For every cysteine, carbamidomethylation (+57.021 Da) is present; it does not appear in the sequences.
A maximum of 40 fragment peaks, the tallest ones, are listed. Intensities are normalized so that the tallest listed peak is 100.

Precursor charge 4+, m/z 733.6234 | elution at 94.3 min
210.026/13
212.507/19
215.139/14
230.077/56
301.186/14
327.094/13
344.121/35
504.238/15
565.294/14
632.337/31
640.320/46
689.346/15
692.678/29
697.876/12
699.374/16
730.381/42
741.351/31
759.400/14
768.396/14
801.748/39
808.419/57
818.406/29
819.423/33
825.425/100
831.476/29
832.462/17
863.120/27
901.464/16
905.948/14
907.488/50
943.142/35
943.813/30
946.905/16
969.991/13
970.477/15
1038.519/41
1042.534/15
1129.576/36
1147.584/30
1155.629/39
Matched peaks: 825.425 is y21 3+; 230.077 is b2; 730.381 is y18 3+; 1038.519 is y17 2+; 801.748 is y20 3+; 1129.576 is y9-H2O; 344.121 is b3; 632.337 is y5; 1147.584 is y9; 692.678 is y17 3+; 818.406 is y6; 863.120 is y22 3+; 1042.534 is y8-H2O; 504.238 is y4; 215.139 is internal TL; 905.948 is y15 2+; 565.294 is y9-H2O 2+; 327.094 is b3-NH3; 969.991 is y16 2+
Assignment: NDNIATLLHQSSDKFVSELWKDVDR as its M+1 isotope (confidence 0.90)
Chemical formula: C128H200N36O43
Backbone bonds with an ion: 12 of 24
From protein: Myosin-9 (MYH9, P35579)
Location: 593-617
Neutral mass: 2930.464 Da (M+1 peak)
Stretches of unproven order: N1-D2, T6-L7, S11-V16, S17-L19, D22-R25

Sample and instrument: Source organism: Homo sapiens. Experimental condition: material: lung tissue; clinical group: lung adenocarcinoma tumor; method: nanoLC-MS/MS, Q Exactive Plus, data-dependent, label-free. The fragmentation method was HCD.